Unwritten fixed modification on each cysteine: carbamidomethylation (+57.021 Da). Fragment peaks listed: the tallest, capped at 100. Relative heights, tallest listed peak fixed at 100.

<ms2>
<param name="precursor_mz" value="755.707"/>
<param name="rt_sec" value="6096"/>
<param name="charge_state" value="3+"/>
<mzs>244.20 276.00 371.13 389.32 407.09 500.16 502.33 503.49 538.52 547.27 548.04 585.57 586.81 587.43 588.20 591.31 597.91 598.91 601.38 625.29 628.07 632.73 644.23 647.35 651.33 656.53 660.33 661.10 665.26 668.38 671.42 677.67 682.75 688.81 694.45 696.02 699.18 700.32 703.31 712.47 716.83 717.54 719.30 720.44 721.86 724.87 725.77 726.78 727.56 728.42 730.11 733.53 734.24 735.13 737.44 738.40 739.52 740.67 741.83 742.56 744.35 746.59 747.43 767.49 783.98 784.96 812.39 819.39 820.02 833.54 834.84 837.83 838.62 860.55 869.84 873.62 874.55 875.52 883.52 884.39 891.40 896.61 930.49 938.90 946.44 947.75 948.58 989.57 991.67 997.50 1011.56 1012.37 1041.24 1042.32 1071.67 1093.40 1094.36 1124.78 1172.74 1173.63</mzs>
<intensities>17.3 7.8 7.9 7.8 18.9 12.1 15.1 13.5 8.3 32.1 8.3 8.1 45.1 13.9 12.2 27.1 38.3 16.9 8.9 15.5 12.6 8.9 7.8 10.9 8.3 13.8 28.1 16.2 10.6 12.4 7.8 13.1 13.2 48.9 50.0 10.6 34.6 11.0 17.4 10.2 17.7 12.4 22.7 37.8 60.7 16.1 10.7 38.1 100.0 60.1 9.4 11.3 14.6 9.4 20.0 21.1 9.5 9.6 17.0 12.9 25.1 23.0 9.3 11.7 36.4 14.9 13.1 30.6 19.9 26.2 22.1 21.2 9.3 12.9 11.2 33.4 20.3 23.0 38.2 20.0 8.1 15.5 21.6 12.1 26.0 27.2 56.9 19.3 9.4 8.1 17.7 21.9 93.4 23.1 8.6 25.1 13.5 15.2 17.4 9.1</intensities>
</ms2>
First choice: SPWEQAIGSDPELLEALYPK + a sodium ion in place of a proton (+21.982 Da) (site open)
Estimated probability: 0.90
Protein: Myozenin-2 (Myoz2, Q9JJW5)
Matched peaks:
y2+	244.20
b3+	371.13
y3-H2O+	389.32
y3+	407.09
b4+	500.16
b10++	547.27
y10++	586.81
y5+	591.31
b12++	660.33
a6+	671.42
b6+ or y12++	699.18
b13++	716.83
y6+	720.44
y13++	727.56
y14++	783.98
b7+	812.39
y15++	819.39
y7+	833.54
b15++	837.83
b16++	873.62
y16++	883.52
y8+	946.44
b18++	1011.56
y18++	1041.24
b10+	1093.40
b10+ M+1	1094.36
y10+	1172.74
y10+ M+1	1173.63

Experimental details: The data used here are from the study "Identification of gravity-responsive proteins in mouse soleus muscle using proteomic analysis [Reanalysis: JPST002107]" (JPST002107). The sample was sourced from Mus musculus. Conditions of this sample: strain: C57BL/6J; material: soleus muscle; treatment: hypergravity. Digestion of the proteins employed trypsin. Instrument of acquisition: LTQ Orbitrap Elite. Fragments were measured at unit resolution, so match them within 0.5 m/z.